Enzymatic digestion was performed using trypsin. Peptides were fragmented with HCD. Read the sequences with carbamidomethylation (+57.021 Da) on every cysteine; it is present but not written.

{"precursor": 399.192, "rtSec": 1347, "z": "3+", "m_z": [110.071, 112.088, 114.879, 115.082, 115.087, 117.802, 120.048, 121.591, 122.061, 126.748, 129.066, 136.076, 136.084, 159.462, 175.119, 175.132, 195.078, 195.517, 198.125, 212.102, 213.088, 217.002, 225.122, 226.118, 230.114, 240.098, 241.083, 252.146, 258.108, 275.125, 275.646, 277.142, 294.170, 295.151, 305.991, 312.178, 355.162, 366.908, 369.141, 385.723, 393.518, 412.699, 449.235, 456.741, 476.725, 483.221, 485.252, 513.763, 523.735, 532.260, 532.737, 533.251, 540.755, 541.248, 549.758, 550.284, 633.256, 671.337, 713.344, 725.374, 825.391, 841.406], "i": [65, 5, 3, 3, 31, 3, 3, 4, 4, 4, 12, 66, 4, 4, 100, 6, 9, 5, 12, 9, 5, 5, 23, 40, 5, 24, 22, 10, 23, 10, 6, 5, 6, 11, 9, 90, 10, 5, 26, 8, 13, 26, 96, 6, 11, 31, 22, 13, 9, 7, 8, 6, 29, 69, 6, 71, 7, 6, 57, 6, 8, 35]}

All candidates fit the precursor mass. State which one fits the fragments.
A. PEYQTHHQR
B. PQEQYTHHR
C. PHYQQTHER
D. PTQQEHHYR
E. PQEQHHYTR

Answer: B
Count of matched b and y ions: 2 for A, 12 for B, 2 for C, 2 for D and 7 for E.

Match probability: 99%
What each peak is: 175.12 is y1, 449.24 is y3, 312.18 is y2, 550.28 is y4, 541.25 is y8-17(2+), 136.08 is imm Y, 110.07 is imm H, 713.34 is y5, 226.12 is b2, 841.41 is y6, 483.22 is b4, 540.76 is y8-18(2+), 412.70 is y6-17(2+), 240.10 is internal QE-18, 258.11 is internal QE, 225.12 is y3(2+), 393.52 is prec-17(3+), 198.13 is a2, 476.73 is y7-18(2+), 295.15 is y2-17, 275.13 is internal HH, 355.16 is b3, 533.25 is y4-17, 549.76 is y8(2+), 275.65 is y4(2+), 230.11 is internal QE-28, 112.09 is imm R-17